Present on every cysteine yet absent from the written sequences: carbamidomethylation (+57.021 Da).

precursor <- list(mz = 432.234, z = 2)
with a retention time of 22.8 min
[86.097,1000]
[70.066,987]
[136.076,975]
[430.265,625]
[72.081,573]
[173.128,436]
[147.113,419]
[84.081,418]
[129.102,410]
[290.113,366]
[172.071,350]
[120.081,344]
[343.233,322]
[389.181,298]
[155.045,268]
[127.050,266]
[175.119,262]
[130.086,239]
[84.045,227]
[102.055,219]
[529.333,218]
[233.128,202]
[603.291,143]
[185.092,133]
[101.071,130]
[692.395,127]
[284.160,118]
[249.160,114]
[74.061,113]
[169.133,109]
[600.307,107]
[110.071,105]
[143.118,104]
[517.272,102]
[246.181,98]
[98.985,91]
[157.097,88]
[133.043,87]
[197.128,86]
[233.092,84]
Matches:
#1 GNYVSPVK, very high, 99%
Modifications: none
Theoretical neutral mass: 862.4549 Da
Explained intensity: 58%
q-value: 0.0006
Organism: Sparus aurata
Neutral mass: 862.453 Da
Residues the ladder does not order: G1-N2
Annotated peaks: 70.07 is Imm-P, 72.08 is Imm-V, 84.08 is Imm-K-NH3, 129.10 is y1-H2O+, 130.09 is y1-NH3+, 136.08 is Imm-Y, 147.11 is y1+, 155.05 is b2-NH3+, 157.10 is SP-CO internal, 169.13 is PV-CO internal, 172.07 is b2+, 185.09 is SP internal, 197.13 is PV internal, 246.18 is y2+, 284.16 is VSP internal, 343.23 is y3+, 430.27 is y4+, 529.33 is y5+, 692.40 is y6+

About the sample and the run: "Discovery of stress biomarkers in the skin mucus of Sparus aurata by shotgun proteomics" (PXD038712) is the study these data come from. Organism of origin: Sparus aurata. The sample: material: skin mucus; treatment: hypoxia. Proteolytic enzyme: trypsin. Tandem mass spectra were obtained on Q Exactive.